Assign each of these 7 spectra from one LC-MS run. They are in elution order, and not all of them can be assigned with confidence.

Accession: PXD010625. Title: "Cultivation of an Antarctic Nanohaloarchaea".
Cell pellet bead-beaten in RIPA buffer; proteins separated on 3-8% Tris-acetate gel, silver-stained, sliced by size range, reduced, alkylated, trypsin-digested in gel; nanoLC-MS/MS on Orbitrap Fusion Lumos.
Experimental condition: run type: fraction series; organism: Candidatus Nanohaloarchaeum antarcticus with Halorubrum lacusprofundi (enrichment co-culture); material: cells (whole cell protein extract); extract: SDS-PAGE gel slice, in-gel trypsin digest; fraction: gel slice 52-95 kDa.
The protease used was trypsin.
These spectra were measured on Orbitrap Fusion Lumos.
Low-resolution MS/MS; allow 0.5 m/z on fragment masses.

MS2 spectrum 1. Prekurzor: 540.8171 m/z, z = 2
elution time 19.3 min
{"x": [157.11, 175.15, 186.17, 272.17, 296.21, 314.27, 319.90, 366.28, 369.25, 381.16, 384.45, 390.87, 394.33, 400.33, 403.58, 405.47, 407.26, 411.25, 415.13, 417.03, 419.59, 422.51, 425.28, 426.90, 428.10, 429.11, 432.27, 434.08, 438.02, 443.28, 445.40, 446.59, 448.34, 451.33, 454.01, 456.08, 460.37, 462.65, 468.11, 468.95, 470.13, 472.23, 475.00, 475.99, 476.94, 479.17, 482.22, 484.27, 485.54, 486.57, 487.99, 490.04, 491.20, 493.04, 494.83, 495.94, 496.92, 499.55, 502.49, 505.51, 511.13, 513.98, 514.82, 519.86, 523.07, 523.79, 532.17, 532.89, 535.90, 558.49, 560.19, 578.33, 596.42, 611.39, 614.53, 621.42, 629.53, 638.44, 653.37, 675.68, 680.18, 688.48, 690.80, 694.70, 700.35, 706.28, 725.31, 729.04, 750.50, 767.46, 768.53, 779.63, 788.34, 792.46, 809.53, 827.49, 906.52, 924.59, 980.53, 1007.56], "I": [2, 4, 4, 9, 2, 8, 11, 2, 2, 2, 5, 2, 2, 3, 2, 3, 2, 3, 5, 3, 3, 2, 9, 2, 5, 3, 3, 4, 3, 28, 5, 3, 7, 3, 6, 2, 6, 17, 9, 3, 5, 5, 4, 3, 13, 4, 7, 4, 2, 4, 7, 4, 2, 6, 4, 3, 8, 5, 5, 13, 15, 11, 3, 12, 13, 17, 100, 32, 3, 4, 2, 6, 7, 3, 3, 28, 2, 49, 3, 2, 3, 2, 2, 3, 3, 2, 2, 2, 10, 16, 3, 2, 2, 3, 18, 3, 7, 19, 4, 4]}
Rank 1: AGGKEPLRPR [95%]
Modifications: none
Molecular formula: C46H81N17O13
Matched intensity: 47%
Order not fixed by the main ion series: P6-L7
Explained peaks: y1-H2O = 157.11 | y1 = 175.15 | b3 = 186.17 | y2 = 272.17 | b4-H2O = 296.21 | b4 = 314.27 | y5^2 = 319.90 | y3-NH3 = 411.25 | b5-H2O = 425.28 | b5 = 443.28 | y8^2 = 476.94 | y9^2 = 505.51 | precursor-H2O^2 = 532.17 | y5-NH3 = 621.42 | y5 = 638.44 | b7 = 653.37 | y6-NH3 = 750.50 | y6 = 767.46 | y6 iso1 = 768.53 | b8-NH3 = 792.46 | b8 = 809.53 | b9 = 906.52

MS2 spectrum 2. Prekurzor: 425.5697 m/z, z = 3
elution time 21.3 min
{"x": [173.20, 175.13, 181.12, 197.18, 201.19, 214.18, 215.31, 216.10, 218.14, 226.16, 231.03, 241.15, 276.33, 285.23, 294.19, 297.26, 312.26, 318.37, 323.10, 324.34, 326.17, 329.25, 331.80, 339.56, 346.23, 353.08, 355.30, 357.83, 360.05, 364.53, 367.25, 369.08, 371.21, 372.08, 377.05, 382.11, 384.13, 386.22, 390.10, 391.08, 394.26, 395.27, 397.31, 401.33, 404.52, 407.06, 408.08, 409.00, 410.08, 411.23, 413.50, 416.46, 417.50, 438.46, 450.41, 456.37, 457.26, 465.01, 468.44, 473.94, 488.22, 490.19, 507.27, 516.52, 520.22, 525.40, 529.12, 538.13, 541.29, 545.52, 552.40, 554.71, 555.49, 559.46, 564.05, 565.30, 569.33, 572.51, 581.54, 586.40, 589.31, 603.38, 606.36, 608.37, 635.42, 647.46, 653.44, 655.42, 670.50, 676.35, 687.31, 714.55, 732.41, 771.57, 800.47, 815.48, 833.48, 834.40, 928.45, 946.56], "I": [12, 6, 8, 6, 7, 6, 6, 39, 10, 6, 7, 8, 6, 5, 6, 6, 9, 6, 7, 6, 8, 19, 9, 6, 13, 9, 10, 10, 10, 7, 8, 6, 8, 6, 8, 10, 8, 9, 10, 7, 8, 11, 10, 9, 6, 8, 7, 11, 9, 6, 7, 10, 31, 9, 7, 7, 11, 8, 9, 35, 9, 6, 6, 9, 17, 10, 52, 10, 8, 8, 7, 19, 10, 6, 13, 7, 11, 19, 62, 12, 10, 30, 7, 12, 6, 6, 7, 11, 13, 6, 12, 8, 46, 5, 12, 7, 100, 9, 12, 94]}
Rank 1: EQALSSAKLEAK [40%] / something unlisted [60%]
Explained peaks: y2 = 218.14 | b3 or y3-H2O = 329.25 | y8^2 = 417.50 | b9^2 or y9-H2O^2 = 465.01 | y9^2 = 473.94 | b10^2 or b5 = 529.12 | b7 = 687.31 | y8 = 833.48 | y8 iso1 = 834.40 | b9 = 928.45 | y9 = 946.56

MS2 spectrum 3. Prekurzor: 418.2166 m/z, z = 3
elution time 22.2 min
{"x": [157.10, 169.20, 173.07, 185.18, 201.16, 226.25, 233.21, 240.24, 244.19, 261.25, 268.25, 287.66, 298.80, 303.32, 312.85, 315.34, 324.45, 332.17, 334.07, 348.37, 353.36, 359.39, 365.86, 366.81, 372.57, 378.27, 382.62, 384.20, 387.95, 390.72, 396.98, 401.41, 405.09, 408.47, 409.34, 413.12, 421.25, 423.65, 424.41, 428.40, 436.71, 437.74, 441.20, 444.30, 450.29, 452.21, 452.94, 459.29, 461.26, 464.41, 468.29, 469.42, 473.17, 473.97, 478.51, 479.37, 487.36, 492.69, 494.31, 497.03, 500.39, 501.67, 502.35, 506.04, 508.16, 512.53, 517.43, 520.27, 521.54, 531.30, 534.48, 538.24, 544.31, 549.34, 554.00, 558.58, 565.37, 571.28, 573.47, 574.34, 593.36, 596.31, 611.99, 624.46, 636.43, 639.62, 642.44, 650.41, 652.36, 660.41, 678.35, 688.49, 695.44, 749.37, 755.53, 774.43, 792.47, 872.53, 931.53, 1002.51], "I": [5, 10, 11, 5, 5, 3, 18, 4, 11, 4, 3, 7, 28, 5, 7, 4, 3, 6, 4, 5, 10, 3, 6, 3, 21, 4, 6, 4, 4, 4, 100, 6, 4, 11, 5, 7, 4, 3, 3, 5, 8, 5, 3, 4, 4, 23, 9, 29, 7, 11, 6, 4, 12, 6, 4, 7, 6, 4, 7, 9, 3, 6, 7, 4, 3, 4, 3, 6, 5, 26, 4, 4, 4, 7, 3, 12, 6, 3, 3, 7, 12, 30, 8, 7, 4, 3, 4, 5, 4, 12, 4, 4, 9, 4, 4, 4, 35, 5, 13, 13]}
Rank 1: no peptide assigned

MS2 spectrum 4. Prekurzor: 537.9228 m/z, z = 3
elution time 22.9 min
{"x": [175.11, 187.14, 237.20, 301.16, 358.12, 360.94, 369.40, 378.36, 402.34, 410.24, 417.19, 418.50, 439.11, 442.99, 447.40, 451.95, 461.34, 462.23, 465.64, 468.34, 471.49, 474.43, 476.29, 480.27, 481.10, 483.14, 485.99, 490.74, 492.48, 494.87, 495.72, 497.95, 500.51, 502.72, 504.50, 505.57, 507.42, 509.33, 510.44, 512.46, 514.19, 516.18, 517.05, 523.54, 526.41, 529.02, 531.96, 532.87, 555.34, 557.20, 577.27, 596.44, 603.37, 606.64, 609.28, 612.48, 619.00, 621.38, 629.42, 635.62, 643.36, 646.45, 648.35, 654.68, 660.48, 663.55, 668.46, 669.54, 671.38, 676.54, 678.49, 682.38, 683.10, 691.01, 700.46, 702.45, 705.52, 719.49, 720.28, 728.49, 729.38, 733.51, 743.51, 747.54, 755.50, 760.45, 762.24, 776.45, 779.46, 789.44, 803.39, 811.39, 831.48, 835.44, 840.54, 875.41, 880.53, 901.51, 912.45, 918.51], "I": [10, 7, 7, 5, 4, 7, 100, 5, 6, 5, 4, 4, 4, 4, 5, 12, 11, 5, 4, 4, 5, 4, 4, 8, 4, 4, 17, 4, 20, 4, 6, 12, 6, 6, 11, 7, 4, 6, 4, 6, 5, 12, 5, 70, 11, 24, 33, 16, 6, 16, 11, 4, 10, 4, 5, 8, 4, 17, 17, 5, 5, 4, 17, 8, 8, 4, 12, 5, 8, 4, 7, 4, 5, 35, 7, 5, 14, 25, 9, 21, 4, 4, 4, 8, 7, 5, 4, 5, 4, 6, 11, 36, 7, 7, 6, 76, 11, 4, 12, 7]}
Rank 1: TIREEMDYNRER [95%]
Modifications: none
Molecular formula: C65H106N22O24S
Matched intensity: 32%
Order not fixed by the main ion series: I2-R3, Y8-R10
Explained peaks: y1 = 175.11 | y5^2 = 369.40 | y7^2 = 492.48 | y11^3 = 504.50 | precursor-H2O^3 = 531.96 | y8^2 or y4-NH3 = 557.20 | y9^2 = 621.38 | b5 = 629.42 | b10^2 = 654.68 | b11^2 = 719.49 | b6 = 760.45 | b7 = 875.41

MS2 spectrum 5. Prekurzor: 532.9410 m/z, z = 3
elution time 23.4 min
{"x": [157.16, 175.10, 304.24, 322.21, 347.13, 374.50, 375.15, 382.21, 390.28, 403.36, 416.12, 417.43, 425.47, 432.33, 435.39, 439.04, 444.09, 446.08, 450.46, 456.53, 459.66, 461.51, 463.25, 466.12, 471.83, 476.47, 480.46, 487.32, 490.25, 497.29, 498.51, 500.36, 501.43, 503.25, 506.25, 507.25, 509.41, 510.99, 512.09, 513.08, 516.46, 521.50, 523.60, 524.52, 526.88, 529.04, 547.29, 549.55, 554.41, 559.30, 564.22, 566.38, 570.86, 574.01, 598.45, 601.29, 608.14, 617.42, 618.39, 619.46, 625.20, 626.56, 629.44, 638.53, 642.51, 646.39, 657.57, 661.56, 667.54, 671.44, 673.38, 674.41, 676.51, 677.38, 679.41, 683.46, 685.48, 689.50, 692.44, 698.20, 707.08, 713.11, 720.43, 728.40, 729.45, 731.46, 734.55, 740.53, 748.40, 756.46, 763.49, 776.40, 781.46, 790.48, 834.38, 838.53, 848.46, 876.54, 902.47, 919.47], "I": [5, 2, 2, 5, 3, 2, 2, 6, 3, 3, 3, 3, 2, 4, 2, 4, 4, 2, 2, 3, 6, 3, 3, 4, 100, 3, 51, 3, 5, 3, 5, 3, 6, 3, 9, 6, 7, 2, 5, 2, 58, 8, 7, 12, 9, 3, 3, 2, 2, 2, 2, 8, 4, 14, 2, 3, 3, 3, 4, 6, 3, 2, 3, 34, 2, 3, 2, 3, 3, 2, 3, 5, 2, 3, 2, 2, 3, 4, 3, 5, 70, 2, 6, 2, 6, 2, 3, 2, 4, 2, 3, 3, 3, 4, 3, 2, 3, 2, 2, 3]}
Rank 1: AIHEDVRSAAAEATR [99%]
Modifications: none
Molecular formula: C65H109N23O24
Matched intensity: 47%
Order not fixed by the main ion series: A1-I2, V6-R7, S8-A9, A11-E12, A13-T14
Explained peaks: y1 = 175.10 | b3 = 322.21 | y3 = 347.13 | y13^3 = 471.83 | y10^2 = 516.46 | precursor-H2O^3 = 526.88 | y5 = 547.29 | b5 = 566.38 | y11^2 = 574.01 | y6 = 618.39 | y12^2 = 638.53 | y13^2 = 707.08 | y8 = 776.40

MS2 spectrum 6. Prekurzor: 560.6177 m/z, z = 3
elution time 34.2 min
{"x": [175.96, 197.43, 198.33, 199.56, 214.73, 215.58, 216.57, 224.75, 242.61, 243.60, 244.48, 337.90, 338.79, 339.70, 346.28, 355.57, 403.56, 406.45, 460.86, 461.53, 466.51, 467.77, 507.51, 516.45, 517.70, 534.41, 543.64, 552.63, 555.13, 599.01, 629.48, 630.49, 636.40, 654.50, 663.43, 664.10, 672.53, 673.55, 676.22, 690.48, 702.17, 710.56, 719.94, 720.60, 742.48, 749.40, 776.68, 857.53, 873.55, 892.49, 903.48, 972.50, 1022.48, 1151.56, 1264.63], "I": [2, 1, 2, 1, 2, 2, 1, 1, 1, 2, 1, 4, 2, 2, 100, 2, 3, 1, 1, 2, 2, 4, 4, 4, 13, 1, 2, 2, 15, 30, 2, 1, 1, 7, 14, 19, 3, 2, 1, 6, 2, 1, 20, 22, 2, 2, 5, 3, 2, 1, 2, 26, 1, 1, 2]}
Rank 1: QLLEYLDDPRFDR [99%]
Modifications: none
Molecular formula: C75H114N20O24
Matched intensity: 38%
Order not fixed by the main ion series: L6-D7, P9-R13
Explained peaks: y6^2 = 403.56 | y8^2 = 517.70 | y9^2 = 599.01 | b5-H2O = 629.48 | b5-H2O iso1 = 630.49 | y10-H2O^2 = 654.50 | y10^2 = 663.43 | y5-H2O = 672.53 | y5-H2O iso1 = 673.55 | y5 = 690.48 | y11^2 = 719.94 | y12^2 = 776.68 | b7-H2O = 857.53 | b8-H2O = 972.50

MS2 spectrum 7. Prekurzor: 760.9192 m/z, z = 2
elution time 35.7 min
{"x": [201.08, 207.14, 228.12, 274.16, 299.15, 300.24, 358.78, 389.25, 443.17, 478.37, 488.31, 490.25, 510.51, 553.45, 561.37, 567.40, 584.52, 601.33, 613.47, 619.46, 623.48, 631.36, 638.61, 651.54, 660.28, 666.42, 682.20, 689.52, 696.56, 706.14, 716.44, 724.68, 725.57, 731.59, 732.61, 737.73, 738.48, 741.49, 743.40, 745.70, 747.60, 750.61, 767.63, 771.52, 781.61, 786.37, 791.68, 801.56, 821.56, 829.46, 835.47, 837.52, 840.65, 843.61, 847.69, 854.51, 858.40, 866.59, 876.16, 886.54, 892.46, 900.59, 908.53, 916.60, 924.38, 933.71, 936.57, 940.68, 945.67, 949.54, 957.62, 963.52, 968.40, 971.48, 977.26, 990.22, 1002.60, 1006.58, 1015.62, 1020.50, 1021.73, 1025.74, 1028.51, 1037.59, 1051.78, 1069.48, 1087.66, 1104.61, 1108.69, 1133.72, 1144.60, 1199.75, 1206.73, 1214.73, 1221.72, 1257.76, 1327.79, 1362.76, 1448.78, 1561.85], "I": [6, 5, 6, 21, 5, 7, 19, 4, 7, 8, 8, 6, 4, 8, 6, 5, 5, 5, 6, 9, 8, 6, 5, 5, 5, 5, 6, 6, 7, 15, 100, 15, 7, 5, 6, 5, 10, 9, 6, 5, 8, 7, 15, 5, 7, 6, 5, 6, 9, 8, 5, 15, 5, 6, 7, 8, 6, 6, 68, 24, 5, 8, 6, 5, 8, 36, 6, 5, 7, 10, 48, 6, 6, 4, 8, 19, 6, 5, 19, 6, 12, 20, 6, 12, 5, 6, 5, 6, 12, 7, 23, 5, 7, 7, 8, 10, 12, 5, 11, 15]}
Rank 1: SIVLATVVDGEYVR [90%]
Modifications: none
Molecular formula: C68H113N17O22
Matched intensity: 11%
Order not fixed by the main ion series: S1-V3, G10-Y12, V13-R14
Explained peaks: y2 = 274.16 | b3 = 300.24 | b6-H2O = 567.40 | y5 = 623.48 | b7-H2O = 666.42 | y6 = 738.48 | y7 = 837.52 | y8 = 936.57 | y9 = 1037.59 | y10 = 1108.69 | y11 = 1221.72